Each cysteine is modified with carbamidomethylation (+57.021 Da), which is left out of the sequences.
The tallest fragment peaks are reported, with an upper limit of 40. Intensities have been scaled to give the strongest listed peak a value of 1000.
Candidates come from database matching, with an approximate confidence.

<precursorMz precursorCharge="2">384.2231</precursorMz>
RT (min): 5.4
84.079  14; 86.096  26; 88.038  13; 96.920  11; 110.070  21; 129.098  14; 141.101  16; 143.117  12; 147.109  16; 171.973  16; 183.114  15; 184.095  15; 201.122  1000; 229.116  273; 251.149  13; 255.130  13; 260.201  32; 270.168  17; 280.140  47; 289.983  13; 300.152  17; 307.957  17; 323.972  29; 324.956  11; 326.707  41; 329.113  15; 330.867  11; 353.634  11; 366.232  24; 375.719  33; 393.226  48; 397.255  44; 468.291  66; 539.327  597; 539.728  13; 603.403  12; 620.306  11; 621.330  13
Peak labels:
147.109,y1 +K
260.201,y2 +I
397.255,y3 +H
468.291,y4 +A
539.327,y5 +A
270.168,y5^2
326.707,y6^2 +I
229.116,b2 +DI
300.152,b3 +A
621.330,b6 +AHI
88.038,a1
201.122,a2
251.149,internal-HI
280.140,internal-AAH
86.096,imm L/I
110.070,imm H
Likeliest peptide: DIAAHIK (99%)
PTMs: none | Chemical formula: C34H58N10O10 | Matched intensity: 86% | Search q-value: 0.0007

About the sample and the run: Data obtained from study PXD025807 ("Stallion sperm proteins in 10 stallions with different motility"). Sampled organism(s): Equus caballus. Conditions of this sample: material: spermatozoa; method: reversed-phase UHPLC, positive ESI, Q-TOF, auto MS/MS, label-free. The enzyme used for digestion was trypsin. Note that fragmentation was by CID.